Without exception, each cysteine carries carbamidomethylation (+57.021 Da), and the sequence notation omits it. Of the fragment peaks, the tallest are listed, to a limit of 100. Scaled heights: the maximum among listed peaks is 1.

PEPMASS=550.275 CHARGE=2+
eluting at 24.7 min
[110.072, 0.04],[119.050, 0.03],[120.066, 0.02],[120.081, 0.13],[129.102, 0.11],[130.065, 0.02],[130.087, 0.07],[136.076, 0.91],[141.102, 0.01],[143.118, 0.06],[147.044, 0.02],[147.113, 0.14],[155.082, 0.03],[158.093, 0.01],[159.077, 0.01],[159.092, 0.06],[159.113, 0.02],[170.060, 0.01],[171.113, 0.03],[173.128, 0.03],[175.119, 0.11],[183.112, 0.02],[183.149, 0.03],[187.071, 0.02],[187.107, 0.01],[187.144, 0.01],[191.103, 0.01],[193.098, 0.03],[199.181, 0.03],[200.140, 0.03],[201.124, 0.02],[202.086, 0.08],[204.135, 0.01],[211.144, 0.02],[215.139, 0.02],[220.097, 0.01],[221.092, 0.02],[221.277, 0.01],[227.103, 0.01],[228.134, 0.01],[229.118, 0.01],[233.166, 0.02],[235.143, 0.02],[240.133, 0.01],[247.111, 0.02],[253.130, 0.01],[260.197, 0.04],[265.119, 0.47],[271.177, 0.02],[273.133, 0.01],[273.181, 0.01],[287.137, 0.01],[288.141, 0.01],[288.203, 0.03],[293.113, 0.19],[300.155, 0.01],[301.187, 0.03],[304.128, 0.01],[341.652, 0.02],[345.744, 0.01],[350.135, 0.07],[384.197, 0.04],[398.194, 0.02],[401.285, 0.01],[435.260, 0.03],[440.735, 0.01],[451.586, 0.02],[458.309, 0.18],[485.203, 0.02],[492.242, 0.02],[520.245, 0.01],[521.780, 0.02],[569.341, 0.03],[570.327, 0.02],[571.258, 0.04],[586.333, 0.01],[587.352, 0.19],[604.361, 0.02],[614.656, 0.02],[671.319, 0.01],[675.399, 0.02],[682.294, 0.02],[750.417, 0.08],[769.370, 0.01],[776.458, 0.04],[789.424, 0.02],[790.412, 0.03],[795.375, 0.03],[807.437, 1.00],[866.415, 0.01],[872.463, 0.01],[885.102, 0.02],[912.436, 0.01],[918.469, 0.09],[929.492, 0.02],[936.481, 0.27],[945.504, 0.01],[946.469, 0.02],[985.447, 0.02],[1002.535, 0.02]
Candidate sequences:
1. YEGYEGLLR	high
Modified residues: none; Matched intensity: 67%; Bond coverage: 8 of 8; From protein: ATP-dependent 6-phosphofructokinase subunit alpha (PFK1, P16861); Species: Saccharomyces cerevisiae; Measured neutral mass: 1098.535 Da; Termini: one end was not made by the enzyme
Annotation: 175.119 y1 | 288.203 y2 | 401.285 y3 | 458.309 y4 | 587.352 y5 | 750.417 y6 | 807.437 y7 | 936.481 y8 | 293.113 b2 | 350.135 b3 | 158.093 y1-NH3 | 271.177 y2-NH3 | 569.341 y5-H2O | 570.327 y5-NH3 | 789.424 y7-H2O | 790.412 y7-NH3 | 918.469 y8-H2O | 265.119 a2 | 143.118 int GL-CO | 159.077 int EG-CO | 171.113 int GL | 187.071 int EG | 193.098 int GY-CO | 221.092 int GY | 300.155 int EGL | 136.076 Imm-Y

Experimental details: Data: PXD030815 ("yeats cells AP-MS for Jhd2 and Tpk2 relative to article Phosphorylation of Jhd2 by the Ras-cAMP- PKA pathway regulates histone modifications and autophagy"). The sample comes from Saccharomyces cerevisiae. The study asks how glucose availability, via the Ras-cAMP-PKA pathway, regulates histone H3K4 trimethylation through phosphorylation of the demethylase Jhd2 by the PKA subunit Tpk2. Affinity purification-mass spectrometry of tagged Jhd2 and Tpk2 from yeast was used to find interacting proteins and to map Jhd2 phosphorylation sites (S321, S340). The sample: material: affinity-purified protein complexes from cell lysate; medium: YPD rich medium; time: grown to OD600 1.0; extract: anti-FLAG or IgG bead affinity purification, on-bead trypsin digest. Digested with trypsin. Instrument and fragmentation method: Q Exactive HF, HCD.